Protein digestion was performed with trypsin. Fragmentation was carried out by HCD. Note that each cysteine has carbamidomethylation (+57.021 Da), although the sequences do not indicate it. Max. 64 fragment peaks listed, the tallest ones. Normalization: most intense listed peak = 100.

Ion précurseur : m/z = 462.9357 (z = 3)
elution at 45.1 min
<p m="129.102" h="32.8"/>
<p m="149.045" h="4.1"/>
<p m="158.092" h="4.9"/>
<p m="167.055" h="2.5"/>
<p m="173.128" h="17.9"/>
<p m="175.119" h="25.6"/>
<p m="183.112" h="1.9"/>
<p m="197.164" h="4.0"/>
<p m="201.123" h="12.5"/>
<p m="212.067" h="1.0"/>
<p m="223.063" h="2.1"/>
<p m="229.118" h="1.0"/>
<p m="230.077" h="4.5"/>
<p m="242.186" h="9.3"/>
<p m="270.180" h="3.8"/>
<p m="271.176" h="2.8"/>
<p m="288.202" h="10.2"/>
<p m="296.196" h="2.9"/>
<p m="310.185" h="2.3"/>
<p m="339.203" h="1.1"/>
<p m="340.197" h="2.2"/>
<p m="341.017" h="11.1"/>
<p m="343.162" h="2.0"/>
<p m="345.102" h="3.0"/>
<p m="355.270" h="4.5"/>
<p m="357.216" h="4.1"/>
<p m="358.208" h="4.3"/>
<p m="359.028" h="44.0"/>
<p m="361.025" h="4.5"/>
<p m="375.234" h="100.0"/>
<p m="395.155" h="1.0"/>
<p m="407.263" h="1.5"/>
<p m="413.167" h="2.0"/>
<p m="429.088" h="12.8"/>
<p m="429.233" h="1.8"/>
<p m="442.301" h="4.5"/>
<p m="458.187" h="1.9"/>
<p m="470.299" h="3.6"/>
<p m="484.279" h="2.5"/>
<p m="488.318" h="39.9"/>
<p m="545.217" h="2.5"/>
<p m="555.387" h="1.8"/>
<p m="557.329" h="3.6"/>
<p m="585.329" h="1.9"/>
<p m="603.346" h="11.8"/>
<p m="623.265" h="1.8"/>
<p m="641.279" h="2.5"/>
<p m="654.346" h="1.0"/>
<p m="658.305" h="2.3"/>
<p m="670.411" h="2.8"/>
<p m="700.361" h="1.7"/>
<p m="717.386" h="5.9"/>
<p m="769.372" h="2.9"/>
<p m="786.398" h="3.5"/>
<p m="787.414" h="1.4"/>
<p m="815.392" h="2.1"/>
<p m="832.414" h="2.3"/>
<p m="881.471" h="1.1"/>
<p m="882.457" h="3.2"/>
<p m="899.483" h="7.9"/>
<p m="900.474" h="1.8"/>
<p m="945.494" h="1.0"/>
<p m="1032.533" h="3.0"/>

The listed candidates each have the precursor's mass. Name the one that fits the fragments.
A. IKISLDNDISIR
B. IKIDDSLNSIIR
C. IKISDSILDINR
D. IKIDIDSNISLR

Answer A: IKISLDNDISIR.

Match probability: 98%
Identified fragments:
| m/z | ion |
|---|---|
| 375.234 | y3 |
| 488.318 | y4 |
| 175.119 | y1 |
| 173.128 | int. IS-CO |
| 201.123 | int. IS |
| 603.346 | y5 |
| 288.202 | y2 |
| 242.186 | b2 |
| 899.483 | b8 |
| 717.386 | y6 |
| 158.092 | y1-NH3 |
| 230.077 | int. DN |
| 442.301 | b4 |
| 355.270 | b3 |
| 358.208 | y3-NH3 |
| 882.457 | b8-NH3 |
| 345.102 | int. DND |
| 1032.533 | y9 |
| 271.176 | y2-NH3 |
| 670.411 | b6 |
| 832.414 | y7 |
| 815.392 | y7-NH3 |
| 343.162 | int. LDN |
| 458.187 | int. LDND |
| 585.329 | y5-H2O |
| 183.112 | int. IS-H2O |
| 555.387 | b5 |
| 429.233 | int. ISLD |
| 700.361 | y6-NH3 |
| 881.471 | b8-H2O |
| 945.494 | y8 |
| 229.118 | int. LD |